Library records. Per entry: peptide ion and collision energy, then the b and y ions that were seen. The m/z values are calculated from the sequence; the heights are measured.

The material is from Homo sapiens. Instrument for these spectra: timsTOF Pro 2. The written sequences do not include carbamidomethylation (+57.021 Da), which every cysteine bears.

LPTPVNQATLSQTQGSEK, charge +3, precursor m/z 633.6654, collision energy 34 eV
312.192 69 b3
363.187 63 y3
420.209 62 y4
508.313 57 b5
539.772 80 y10(2+)
548.267 58 y5
622.356 46 b6
649.315 100 y6
750.414 45 b7
777.374 61 y7
821.452 43 b8
864.406 70 y8
922.499 53 b9
977.490 63 y9
1035.583 42 b10
1078.537 39 y10

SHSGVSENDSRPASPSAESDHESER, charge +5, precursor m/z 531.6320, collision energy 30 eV
312.130 70 b3
468.220 40 b5
530.221 100 y9(2+)
573.737 82 y10(2+)
657.295 63 y5
665.779 40 y12(2+)
684.295 61 b7
706.313 71 b14(2+)
859.354 56 y7

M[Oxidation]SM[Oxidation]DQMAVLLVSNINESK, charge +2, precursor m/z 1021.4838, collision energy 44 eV
625.196 89 b5
791.389 52 y7
926.342 50 b8
1003.542 20 y9
1152.510 100 b10
1215.694 58 y11
1251.578 21 b11

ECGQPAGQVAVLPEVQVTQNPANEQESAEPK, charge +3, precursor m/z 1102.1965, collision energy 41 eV
373.208 70 y3
475.161 74 b4
531.277 53 y5
600.281 64 y11(2+)
657.302 82 y12(2+)
660.320 70 y6
721.331 80 y13(2+)
771.855 96 y14(2+)
788.378 63 y7
821.389 91 y15(2+)
917.421 72 y8
927.399 99 b9
934.953 100 y17(2+)
1097.504 93 b11
1102.501 35 y10
1104.543 66 y20(2+)
1199.554 50 y11
1210.589 57 b12
1313.597 44 y12

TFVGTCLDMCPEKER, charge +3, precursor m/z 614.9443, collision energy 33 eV
249.123 53 b2
348.192 40 b3
432.257 18 y3
532.729 54 y8(2+)
561.299 34 y4
589.271 55 y9(2+)
658.352 76 y5
669.286 60 y10(2+)
719.810 71 y11(2+)
748.321 34 y12(2+)
797.855 100 y13(2+)
949.423 31 y7
1177.534 25 y9

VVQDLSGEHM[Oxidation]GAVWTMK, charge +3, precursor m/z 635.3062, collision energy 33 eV
278.153 60 y2
327.203 47 b3
442.230 65 b4
538.754 55 y9(2+)
565.280 53 y4
631.786 58 y11(2+)
642.346 66 b6
664.349 56 y5
675.302 75 y12(2+)
699.367 51 b7
731.844 31 y13(2+)
735.386 56 y6
763.359 40 b14(2+)
789.358 100 y14(2+)
792.407 46 y7
813.883 71 b15(2+)
853.387 5 y15(2+)
902.921 59 y16(2+)
939.443 35 y8
1076.502 45 y9
1349.598 30 y12

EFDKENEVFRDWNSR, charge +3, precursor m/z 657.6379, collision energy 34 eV
562.273 20 y4
604.794 100 y9(2+)
661.815 34 y10(2+)
677.300 53 y5
726.337 66 y11(2+)
790.384 77 y12(2+)
847.898 48 y13(2+)
892.368 48 b7
991.437 60 b8